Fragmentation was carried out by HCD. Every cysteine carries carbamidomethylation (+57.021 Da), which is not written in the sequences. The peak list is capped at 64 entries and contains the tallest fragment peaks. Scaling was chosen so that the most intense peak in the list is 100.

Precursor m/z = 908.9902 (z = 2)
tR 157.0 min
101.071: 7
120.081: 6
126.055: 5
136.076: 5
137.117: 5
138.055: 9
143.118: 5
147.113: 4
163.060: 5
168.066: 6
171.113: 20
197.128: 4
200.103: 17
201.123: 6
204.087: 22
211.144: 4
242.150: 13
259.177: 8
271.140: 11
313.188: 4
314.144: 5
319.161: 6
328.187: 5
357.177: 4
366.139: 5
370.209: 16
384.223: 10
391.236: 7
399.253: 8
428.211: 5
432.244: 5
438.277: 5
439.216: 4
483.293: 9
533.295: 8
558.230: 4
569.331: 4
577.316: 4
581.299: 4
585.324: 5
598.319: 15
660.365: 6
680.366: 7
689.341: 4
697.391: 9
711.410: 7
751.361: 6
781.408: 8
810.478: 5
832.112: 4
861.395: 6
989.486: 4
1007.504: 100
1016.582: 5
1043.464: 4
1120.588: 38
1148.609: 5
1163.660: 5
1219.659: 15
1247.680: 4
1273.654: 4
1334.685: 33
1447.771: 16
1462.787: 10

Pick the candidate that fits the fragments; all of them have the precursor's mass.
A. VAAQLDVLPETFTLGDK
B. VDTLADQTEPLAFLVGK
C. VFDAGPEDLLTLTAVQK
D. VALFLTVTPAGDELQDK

Option A, VAAQLDVLPETFTLGDK. b and y ions that find a matching peak: 18 for A, 1 for B, 1 for C and 2 for D.

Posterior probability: 0.99
Annotated peaks:
m/z 101.07: imm(Q)
m/z 120.08: imm(F)
m/z 143.12: a2
m/z 147.11: y1
m/z 171.11: b2
m/z 200.10: internal AQ
m/z 211.14: internal LP
m/z 242.15: b3
m/z 271.14: internal AAQ
m/z 313.19: internal AQL
m/z 319.16: y3
m/z 328.19: internal LDV
m/z 357.18: internal QLD
m/z 370.21: b4
m/z 384.22: internal AAQL
m/z 428.21: internal AQLD
m/z 432.24: y4
m/z 483.29: b5
m/z 533.30: y5
m/z 581.30: b6-NH3
m/z 598.32: b6
m/z 680.37: y6
m/z 697.39: b7
m/z 781.41: y7
m/z 810.48: b8
m/z 989.49: y9-H2O
m/z 1007.50: y9
m/z 1120.59: y10
m/z 1219.66: y11
m/z 1334.69: y12
m/z 1447.77: y13